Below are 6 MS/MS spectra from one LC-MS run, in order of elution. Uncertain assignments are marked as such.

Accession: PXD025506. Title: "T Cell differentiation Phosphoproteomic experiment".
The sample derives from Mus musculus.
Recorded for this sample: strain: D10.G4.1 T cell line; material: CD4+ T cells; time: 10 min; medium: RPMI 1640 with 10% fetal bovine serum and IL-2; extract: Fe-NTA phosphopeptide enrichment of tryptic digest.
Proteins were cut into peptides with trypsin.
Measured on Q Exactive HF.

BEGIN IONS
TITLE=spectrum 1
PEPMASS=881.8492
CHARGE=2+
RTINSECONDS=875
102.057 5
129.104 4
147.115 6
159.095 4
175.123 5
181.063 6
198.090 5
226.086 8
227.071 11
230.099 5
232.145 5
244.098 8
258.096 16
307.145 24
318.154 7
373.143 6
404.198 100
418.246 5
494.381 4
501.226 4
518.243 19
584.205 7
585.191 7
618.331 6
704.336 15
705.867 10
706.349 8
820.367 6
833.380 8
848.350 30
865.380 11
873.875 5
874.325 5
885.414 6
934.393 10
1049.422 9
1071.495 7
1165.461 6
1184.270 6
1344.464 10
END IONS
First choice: unidentified

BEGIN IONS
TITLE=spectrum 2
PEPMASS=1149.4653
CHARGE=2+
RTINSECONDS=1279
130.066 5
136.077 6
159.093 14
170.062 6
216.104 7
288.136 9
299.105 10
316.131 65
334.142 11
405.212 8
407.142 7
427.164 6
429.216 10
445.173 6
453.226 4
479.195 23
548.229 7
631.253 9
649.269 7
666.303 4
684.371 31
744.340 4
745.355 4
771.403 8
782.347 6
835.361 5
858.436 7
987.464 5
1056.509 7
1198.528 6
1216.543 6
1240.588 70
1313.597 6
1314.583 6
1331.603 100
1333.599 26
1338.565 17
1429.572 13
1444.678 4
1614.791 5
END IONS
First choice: no peptide assigned

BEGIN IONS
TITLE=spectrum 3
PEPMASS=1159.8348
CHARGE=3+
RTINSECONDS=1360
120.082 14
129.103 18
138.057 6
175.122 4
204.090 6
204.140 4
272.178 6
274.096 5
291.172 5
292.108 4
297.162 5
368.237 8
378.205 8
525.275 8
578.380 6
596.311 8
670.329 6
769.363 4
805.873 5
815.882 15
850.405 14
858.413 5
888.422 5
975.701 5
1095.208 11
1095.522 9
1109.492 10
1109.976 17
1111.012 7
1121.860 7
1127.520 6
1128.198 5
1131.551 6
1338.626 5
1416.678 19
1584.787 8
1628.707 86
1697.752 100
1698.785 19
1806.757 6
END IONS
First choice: VKAS[Phospho]PITNDGEDEFVPS[Phospho]DGLDKDEYAFSSGK (confidence 60%); VKAS[Phospho]PIT[Phospho]NDGEDEFVPSDGLDKDEYAFSSGK (confidence 25%); another sequence or form (confidence 15%)
Localization is not certain.
Ions assigned for the first candidate:
immonium F 120.082
y1-H2O 129.103
y2 204.140
y3 291.172
b4-H3PO4 368.237
y4 378.205
y5 525.275
b6-H3PO4 578.380
y6 596.311
y8 888.422
y10 1131.551
b13-H3PO4 1338.626
y13 1416.678
b15-H3PO4 1584.787
b29-H2O(2+) 1628.707

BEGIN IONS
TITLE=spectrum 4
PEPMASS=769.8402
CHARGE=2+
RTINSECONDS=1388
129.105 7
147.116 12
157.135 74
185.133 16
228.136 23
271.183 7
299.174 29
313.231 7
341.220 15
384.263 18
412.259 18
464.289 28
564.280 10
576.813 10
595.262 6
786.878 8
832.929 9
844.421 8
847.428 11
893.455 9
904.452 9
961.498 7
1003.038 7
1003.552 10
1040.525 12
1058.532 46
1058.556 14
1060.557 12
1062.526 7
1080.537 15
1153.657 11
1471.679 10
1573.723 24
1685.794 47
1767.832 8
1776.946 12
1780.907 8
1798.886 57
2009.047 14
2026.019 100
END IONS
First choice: IASM[Oxidation]FDLT[Phospho]PEYR (confidence 20%); IAS[Phospho]M[Oxidation]FDLTPEYR (confidence 10%); another sequence or form (confidence 70%)
Localization is not certain.
Ions assigned for the first candidate:
a2 157.135
y4 564.280

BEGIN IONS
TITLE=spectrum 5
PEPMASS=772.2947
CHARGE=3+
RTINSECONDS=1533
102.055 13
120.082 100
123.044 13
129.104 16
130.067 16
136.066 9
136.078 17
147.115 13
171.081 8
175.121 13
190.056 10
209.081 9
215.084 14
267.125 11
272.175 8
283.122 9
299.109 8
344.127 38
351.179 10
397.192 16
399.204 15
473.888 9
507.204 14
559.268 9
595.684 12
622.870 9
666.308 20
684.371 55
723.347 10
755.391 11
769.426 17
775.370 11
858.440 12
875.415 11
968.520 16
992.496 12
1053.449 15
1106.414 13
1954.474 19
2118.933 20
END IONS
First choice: unassigned

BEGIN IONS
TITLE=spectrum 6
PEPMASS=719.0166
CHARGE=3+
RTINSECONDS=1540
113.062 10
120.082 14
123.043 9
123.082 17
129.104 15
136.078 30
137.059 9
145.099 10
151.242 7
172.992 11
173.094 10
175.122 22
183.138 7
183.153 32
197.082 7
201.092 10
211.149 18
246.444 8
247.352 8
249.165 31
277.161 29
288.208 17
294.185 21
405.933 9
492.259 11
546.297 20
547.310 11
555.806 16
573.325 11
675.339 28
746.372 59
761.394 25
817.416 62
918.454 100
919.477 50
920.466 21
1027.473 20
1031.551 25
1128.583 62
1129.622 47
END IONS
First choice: YLLSQSS[Phospho]PAPLTAAEEELR (confidence 60%); YLLSQS[Phospho]SPAPLTAAEEELR (confidence 25%); YLLS[Phospho]QSSPAPLTAAEEELR (confidence 15%)
Localization is not certain.
Ions assigned for the first candidate:
immonium Y 136.078
internal TA-CO 145.099
internal TA 173.094
y1 175.122
internal PL-CO 183.153
internal AE 201.092
internal PL 211.149
a2 249.165
b2 277.161
y2 288.208
y4 546.297
y10-H2O(2+) 555.806
y5 675.339
y6 746.372
b7-H3PO4 761.394
y7 817.416
y8 918.454
b9 1027.473
y9 1031.551
y10 1128.583